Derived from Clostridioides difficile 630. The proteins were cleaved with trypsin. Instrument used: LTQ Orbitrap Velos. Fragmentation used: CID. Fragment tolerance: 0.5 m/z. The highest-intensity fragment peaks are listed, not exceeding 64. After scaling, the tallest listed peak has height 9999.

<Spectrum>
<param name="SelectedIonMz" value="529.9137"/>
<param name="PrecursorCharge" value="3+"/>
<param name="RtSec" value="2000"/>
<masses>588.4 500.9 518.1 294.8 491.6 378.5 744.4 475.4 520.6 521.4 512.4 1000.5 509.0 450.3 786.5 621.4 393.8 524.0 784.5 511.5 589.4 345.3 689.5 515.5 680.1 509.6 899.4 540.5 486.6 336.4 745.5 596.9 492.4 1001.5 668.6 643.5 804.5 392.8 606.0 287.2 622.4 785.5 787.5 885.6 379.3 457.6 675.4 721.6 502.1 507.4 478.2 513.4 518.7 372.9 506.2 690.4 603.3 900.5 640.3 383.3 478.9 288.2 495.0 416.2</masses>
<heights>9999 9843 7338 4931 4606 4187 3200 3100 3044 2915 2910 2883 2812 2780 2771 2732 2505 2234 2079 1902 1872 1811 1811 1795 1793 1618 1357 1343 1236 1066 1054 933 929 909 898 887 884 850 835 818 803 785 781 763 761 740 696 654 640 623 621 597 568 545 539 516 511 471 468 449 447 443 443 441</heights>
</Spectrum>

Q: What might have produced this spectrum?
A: AYRDDYDTPISSGK, 99%

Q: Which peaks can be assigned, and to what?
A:
294.8,y6²⁺
345.3,y7²⁺
378.5,y4
392.8,b6²⁺
393.8,y8-H2O²⁺
450.3,b7²⁺
475.4,y9-H2O²⁺
491.6,y5
500.9,b8²⁺
540.5,b9-H2O²⁺
588.4,y6
589.4,y6 iso1
596.9,b10-H2O²⁺
603.3,b5-H2O
606.0,b10²⁺
621.4,b5
622.4,b5 iso1
668.6,y12-H2O²⁺
689.5,y7
690.4,y7 iso1
721.6,b13²⁺
784.5,b6
785.5,b6 iso1
786.5,y8-H2O
804.5,y8
899.4,b7
900.5,b7 iso1
1000.5,b8
1001.5,b8 iso1

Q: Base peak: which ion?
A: mz=588.4; ion=y6; description=the last 6 residues (PISSGK), charge 1+

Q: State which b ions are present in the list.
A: b5, b6, b7, b8, b10 and b13.

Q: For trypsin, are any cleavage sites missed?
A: Missed cleavage count: 1; located after R3.